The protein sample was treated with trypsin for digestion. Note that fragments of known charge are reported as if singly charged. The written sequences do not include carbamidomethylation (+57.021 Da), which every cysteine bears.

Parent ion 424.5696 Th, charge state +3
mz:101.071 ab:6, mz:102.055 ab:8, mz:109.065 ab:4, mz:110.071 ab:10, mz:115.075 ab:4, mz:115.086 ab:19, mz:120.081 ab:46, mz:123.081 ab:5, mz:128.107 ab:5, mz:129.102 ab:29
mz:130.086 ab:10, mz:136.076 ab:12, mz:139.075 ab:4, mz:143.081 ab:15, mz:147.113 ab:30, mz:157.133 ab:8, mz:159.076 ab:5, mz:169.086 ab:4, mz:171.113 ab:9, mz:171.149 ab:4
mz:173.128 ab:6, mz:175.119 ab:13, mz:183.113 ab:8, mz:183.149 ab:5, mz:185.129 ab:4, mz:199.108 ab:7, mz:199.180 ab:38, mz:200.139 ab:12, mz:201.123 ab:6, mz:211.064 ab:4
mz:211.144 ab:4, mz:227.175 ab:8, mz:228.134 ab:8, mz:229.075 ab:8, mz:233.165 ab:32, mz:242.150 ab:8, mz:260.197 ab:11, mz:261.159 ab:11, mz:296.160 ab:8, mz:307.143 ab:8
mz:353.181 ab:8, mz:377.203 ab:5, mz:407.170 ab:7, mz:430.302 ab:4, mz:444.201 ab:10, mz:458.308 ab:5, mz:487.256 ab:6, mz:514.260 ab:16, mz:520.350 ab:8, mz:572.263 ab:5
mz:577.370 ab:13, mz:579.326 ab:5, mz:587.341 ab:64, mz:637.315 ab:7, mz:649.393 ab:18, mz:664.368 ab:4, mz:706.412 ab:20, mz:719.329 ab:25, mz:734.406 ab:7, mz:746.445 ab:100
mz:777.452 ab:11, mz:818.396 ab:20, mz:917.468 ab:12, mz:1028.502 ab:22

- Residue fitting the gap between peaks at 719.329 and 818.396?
  The spacing of 99.067 matches valine (V), whose residue mass is 99.068.

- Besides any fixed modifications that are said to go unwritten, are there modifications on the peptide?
  No, nothing to report.

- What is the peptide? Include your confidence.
  LIQVVFQHCK, 0.99

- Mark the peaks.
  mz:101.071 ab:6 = imm Q, mz:102.055 ab:8 = none, mz:109.065 ab:4 = none, mz:110.071 ab:10 = imm H, mz:115.075 ab:4 = none, mz:115.086 ab:19 = none, mz:120.081 ab:46 = imm F, mz:123.081 ab:5 = none, mz:128.107 ab:5 = none, mz:129.102 ab:29 = y1-H2O
mz:130.086 ab:10 = y1-NH3, mz:136.076 ab:12 = none, mz:139.075 ab:4 = none, mz:143.081 ab:15 = none, mz:147.113 ab:30 = y1, mz:157.133 ab:8 = none, mz:159.076 ab:5 = none, mz:169.086 ab:4 = none, mz:171.113 ab:9 = none, mz:171.149 ab:4 = none
mz:173.128 ab:6 = none, mz:175.119 ab:13 = none, mz:183.113 ab:8 = none, mz:183.149 ab:5 = none, mz:185.129 ab:4 = none, mz:199.108 ab:7 = none, mz:199.180 ab:38 = a2, mz:200.139 ab:12 = none, mz:201.123 ab:6 = none, mz:211.064 ab:4 = none
mz:211.144 ab:4 = none, mz:227.175 ab:8 = b2, mz:228.134 ab:8 = none, mz:229.075 ab:8 = none, mz:233.165 ab:32 = none, mz:242.150 ab:8 = none, mz:260.197 ab:11 = none, mz:261.159 ab:11 = none, mz:296.160 ab:8 = none, mz:307.143 ab:8 = y2
mz:353.181 ab:8 = none, mz:377.203 ab:5 = none, mz:407.170 ab:7 = none, mz:430.302 ab:4 = none, mz:444.201 ab:10 = y3, mz:458.308 ab:5 = none, mz:487.256 ab:6 = none, mz:514.260 ab:16 = none, mz:520.350 ab:8 = none, mz:572.263 ab:5 = y4
mz:577.370 ab:13 = none, mz:579.326 ab:5 = none, mz:587.341 ab:64 = none, mz:637.315 ab:7 = none, mz:649.393 ab:18 = none, mz:664.368 ab:4 = none, mz:706.412 ab:20 = none, mz:719.329 ab:25 = y5, mz:734.406 ab:7 = none, mz:746.445 ab:100 = none
mz:777.452 ab:11 = none, mz:818.396 ab:20 = y6, mz:917.468 ab:12 = y7, mz:1028.502 ab:22 = y8-NH3